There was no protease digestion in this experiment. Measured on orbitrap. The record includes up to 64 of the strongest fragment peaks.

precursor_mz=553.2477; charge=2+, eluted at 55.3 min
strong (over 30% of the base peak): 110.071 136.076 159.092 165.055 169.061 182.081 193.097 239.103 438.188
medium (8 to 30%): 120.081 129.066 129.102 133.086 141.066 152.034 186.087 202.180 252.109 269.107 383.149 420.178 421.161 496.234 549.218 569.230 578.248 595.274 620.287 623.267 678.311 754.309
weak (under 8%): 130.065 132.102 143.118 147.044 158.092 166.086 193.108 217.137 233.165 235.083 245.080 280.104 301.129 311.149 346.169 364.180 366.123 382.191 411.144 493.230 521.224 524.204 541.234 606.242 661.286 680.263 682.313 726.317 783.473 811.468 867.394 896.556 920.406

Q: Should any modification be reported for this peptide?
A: The answer is no.

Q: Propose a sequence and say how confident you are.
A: GQWNHMLGY [99%]

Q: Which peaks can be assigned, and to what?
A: 110.07 -> imm H | 136.08 -> imm Y | 158.09 -> a2 | 159.09 -> imm W | 169.06 -> b2-NH3 | 182.08 -> y1 | 186.09 -> b2 | 239.10 -> y2 | 252.11 -> int(NH) | 269.11 -> int(HM) | 301.13 -> int(WN) | 382.19 -> int(HML) | 383.15 -> int(NHM) | 438.19 -> int(WNH) | 496.23 -> int(NHML) | 569.23 -> int(WNHM) | 595.27 -> a5 | 606.24 -> b5-NH3 | 620.29 -> y5 | 623.27 -> b5 | 726.32 -> a6 | 754.31 -> b6 | 867.39 -> b7 | 920.41 -> y7